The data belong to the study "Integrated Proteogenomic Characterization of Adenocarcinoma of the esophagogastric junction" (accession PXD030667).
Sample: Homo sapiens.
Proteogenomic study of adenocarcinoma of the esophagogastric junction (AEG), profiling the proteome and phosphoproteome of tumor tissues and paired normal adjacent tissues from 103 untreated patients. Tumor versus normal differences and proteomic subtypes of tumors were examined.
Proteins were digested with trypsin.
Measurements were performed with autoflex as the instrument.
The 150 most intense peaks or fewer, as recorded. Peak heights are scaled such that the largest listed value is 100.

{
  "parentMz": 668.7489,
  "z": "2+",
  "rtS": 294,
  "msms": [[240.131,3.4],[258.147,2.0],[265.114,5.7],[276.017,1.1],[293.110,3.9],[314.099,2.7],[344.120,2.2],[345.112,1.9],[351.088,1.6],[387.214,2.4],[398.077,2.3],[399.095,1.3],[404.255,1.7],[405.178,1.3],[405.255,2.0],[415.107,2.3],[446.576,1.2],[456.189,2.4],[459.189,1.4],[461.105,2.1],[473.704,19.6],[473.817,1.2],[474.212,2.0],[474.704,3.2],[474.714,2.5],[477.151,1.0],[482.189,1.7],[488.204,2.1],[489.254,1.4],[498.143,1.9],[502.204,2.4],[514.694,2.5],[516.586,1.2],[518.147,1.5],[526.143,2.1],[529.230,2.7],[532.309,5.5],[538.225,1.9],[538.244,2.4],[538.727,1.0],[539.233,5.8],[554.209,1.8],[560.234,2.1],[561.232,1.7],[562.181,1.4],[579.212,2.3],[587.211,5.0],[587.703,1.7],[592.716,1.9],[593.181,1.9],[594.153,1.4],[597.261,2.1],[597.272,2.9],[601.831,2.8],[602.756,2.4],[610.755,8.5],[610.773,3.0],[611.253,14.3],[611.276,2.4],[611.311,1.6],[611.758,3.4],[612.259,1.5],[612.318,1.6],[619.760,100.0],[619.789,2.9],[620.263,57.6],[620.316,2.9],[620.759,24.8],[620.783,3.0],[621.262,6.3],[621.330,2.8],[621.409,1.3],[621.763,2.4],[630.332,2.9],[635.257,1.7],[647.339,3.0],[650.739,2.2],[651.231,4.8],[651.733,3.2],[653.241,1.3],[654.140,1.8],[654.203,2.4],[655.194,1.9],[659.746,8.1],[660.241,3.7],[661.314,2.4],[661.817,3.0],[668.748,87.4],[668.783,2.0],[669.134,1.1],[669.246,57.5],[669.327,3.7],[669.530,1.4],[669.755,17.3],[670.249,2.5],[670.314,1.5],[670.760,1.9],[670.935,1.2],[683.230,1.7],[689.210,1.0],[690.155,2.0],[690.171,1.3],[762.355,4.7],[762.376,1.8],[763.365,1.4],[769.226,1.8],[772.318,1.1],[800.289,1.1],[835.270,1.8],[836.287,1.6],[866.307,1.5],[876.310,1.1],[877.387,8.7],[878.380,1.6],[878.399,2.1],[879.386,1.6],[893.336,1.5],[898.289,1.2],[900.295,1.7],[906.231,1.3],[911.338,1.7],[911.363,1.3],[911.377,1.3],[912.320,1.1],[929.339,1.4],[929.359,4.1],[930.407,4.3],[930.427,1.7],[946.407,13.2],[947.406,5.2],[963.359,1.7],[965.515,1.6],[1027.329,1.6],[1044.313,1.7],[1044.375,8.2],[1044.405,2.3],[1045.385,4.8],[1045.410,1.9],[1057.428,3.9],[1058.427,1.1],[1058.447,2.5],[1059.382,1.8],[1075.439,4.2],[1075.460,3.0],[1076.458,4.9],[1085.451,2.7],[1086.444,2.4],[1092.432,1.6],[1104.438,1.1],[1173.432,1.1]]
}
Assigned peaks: 404.26 -> y3, 532.31 -> y4, 647.34 -> y5, 762.36 -> y6, 877.39 -> y7, 1044.38 -> y8, 1173.43 -> y9, 587.21 -> y9++, 293.11 -> b2, 690.17 -> b5, 258.15 -> y2-H2O, 946.41 -> y8-H3PO4, 473.70 -> y8-H3PO4++, 1075.46 -> y9-H3PO4, 538.23 -> y9-H3PO4++, 477.15 -> b4-H3PO4, 835.27 -> b7-H3PO4, 963.36 -> b8-H3PO4, 1044.31 -> b8-NH3, 482.19 -> b8-H3PO4++, 1092.43 -> b9-H3PO4, 265.11 -> a2, 619.76 -> precursor-H3PO4++, 659.75 -> precursor-H2O++, 668.75 -> precursor++, 538.73 -> y9-H3PO4++ isotope, 620.26 -> precursor-H3PO4++ isotope, 620.76 -> precursor-H3PO4++ 2nd isotope, 621.26 -> precursor-H3PO4++ 3rd isotope, 669.25 -> precursor++ isotope, 763.37 -> y6 isotope, 947.41 -> y8-H3PO4 isotope, 1045.39 -> y8 isotope
ID: YES[Phospho]DDDQKEK
How sure: secure, 99%
Elemental formula: C51H78N13O27P
Monoisotopic mass: 1335.4868 Da
Precursor mass error: -2.6 ppm
Protein match: AP-3 complex subunit beta-1 (AP3B1, O00203)
Species: Homo sapiens
Termini: one end was not made by the enzyme
Residues the ladder does not order: K8-K10